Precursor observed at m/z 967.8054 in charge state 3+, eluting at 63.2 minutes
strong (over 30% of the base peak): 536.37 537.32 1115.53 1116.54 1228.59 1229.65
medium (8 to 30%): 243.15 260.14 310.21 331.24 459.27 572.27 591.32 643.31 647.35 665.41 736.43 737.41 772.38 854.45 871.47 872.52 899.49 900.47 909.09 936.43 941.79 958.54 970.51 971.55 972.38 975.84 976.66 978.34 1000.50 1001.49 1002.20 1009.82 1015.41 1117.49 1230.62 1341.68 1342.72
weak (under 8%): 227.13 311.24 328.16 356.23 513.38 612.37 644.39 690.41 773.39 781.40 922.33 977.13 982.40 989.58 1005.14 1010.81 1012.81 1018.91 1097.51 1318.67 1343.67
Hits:
1. MQAQLAEVVSNFNQLIDTYAEPEYK	confident, 99%
Formula: C129H197N31O43S; Theoretical neutral mass: 2900.3902 Da; Mass error: +1.4 ppm; Cleavages seen: 18 of 24; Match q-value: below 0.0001; Order not shown by the fragments: M1-Q2, S10-F12, N13-Q14, P22-E23, Y24-K25
Labelled peaks: 243.15 is b_2-NH3; 260.14 is b_2; 310.21 is y_2; 331.24 is b_3; 459.27 is b_4; 536.37 is y_4; 537.32 is y_4 M+1; 572.27 is b_5; 643.31 is b_6; 644.39 is b_6 M+1; 647.35 is y_5-H2O; 665.41 is y_5; 736.43 is y_6; 737.41 is y_6 M+1; 772.38 is b_7; 773.39 is b_7 M+1; 854.45 is b_8-NH3; 871.47 is b_8; 872.52 is b_8 M+1; 899.49 is y_7; 900.47 is y_7 M+1; 970.51 is b_9; 971.55 is b_9 M+1; 982.40 is y_8-H2O; 1000.50 is y_8; 1001.49 is y_8 M+1; 1002.20 is b_18^2+; 1097.51 is y_9-H2O; 1115.53 is y_9; 1116.54 is y_9 M+1; 1228.59 is y_10; 1229.65 is y_10 M+1; 1318.67 is b_12; 1341.68 is y_11; 1342.72 is y_11 M+1

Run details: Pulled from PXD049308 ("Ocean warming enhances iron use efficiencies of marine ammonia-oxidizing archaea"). The sample was sourced from Nitrosopumilus maritimus SCM1. Experimental condition: strain: SCM1; material: whole cells; medium: trace metal clean medium with 1 mM ammonia. Cleaved with trypsin. Source instrument: Orbitrap Fusion. Fragment m/z values are accurate only to about 0.5.